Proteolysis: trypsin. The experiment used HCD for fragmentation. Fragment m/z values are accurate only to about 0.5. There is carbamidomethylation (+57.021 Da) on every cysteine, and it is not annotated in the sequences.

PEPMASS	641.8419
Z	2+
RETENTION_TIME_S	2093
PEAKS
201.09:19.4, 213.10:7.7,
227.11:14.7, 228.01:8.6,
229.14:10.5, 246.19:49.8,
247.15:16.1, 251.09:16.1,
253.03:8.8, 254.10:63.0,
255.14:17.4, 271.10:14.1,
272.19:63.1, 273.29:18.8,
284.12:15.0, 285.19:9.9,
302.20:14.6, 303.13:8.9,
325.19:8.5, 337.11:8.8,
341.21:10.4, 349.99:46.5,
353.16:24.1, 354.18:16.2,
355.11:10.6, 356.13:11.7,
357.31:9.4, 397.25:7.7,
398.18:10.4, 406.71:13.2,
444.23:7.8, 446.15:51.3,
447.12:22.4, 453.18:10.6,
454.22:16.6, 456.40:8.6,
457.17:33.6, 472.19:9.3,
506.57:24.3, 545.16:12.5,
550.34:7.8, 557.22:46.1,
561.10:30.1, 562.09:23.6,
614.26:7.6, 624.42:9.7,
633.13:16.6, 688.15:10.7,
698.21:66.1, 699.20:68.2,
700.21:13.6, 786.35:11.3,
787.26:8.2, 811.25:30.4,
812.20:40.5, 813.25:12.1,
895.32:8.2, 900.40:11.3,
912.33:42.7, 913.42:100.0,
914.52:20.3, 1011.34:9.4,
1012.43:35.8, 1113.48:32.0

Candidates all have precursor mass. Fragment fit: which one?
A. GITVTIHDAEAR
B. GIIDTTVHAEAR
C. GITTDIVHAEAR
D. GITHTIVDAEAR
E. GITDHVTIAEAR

GITVTIHDAEAR, choice A.

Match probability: 99%
Fragment ions: 246.19 y2 | 254.10 b3-18 | 272.19 b3 | 349.99 y6^2 | 353.16 b4-18 | 397.25 y7-18^2 | 444.23 a5 | 446.15 y4 | 454.22 b5-18 | 457.17 y8^2 | 472.19 b5 | 561.10 y5 | 698.21 y6 | 811.25 y7 | 895.32 y8-17 | 912.33 y8 | 1011.34 y9